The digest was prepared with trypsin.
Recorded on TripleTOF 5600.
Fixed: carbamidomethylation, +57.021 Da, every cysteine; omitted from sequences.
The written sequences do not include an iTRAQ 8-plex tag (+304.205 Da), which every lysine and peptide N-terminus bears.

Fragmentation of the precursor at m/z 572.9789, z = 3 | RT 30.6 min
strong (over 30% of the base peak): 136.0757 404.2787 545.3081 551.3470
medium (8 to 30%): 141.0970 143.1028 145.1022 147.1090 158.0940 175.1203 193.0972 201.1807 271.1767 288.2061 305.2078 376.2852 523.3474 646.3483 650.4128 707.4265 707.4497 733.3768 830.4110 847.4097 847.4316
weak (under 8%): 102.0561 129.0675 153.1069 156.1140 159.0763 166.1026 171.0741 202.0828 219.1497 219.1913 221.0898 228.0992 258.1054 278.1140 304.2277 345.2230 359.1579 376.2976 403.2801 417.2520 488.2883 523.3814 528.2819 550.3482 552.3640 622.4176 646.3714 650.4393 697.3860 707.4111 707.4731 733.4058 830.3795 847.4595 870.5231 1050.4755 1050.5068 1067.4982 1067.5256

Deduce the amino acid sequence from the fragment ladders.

For the precursor at m/z 572.9789 in charge state 3+, the neutral mass is 1715.915 Da.

The y series is read from the C-terminus and starts from water plus a proton (19.018):
y1 175.1203: +156.1025 = R
y2 288.2061: +113.0858 = L/I
y3 417.2520: +129.0459 = E
y4 488.2883: +71.0363 = A
y5 545.3081: +57.0198 = G
y6 646.3483: +101.0402 = T
y7 733.3768: +87.0285 = S
y8 847.4316: +114.0548 = N
y10 1067.4982: +220.0666 = a gap that may be G + Y (this step gives no order)
How far from the last y ion to MH+? 649.42 = a gap of unknown composition

From a start of one proton (1.007), the b ions read from the N-terminal end:
b1 404.2787: +403.2714 = V with the terminal +304.21
b2 551.3470: +147.0683 = F
b3 650.4128: +99.0658 = V
b4 707.4497: +57.0369 = G
b5 870.5231: +163.0734 = Y

The assignment is VFVGYNSTGAELR, and calculation gives its mass as 1715.915 Da. Note that the steps do not separate L from I.

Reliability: secure, 99%
Assignments: 404.2787 (b1), 136.0757 (imm Y), 551.3470 (b2), 545.3081 (y5), 288.2061 (y2), 175.1203 (y1), 733.3768 (y7), 523.3474 (a2), 646.3483 (y6), 376.2852 (a1), 707.4497 (b4), 650.4128 (b3), 158.0940 (y1-NH3), 271.1767 (y2-NH3), 847.4316 (y8), 830.4110 (y8-NH3), 870.5231 (b5), 488.2883 (y4), 129.0675 (GA internal), 1067.4982 (y10), 622.4176 (a3), 159.0763 (TG internal), 1050.4755 (y10-NH3), 417.2520 (y3), 102.0561 (imm E), 202.0828 (NS internal), 278.1140 (YN internal), 528.2819 (y5-NH3), 359.1579 (TGAE internal)